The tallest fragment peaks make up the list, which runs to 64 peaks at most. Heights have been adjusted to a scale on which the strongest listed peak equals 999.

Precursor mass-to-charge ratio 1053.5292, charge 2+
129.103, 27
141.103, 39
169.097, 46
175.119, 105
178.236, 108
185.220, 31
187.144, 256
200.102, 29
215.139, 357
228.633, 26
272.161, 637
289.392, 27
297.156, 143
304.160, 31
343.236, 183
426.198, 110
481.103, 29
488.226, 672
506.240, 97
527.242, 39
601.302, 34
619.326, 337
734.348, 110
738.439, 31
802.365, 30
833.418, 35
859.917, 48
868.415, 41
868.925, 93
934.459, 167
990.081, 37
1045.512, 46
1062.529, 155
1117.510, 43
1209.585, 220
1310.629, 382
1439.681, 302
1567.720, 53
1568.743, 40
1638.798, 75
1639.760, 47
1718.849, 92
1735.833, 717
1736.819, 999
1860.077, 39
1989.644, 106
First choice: TLGVPAQETFQTVDLW(+15.99)ER
Probability: 0.90
Modifications: oxidation on W16 | Molecular formula: C94H144N24O31 | Matched intensity: 72% | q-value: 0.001 | Neutral mass: 2105.044 Da | Stretches of unproven order: T1-L2
Labelled peaks: 141.10: internal PA-CO, 169.10: internal PA, 175.12: y1, 187.14: a2, 200.10: internal AQ, 215.14: b2, 272.16: b3, 297.16: internal PAQ, 304.16: y2, 426.20: internal PAQE, 488.23: y3-H2O, 506.24: y3, 601.30: y4-H2O, 619.33: y4, 734.35: y5, 833.42: y6, 859.92: y14-NH3 2+, 868.42: y14 2+, 934.46: y7, 1045.51: y8-NH3, 1062.53: y8, 1209.59: y9, 1310.63: y10, 1439.68: y11, 1567.72: y12, 1638.80: y13, 1735.83: y14

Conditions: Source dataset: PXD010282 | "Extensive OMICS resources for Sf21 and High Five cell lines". The study covers Spodoptera frugiperda and Trichoplusia ni. Proteins were proteolysed with trypsin. Fragments with a clear isotope pattern were recalculated as singly charged ions.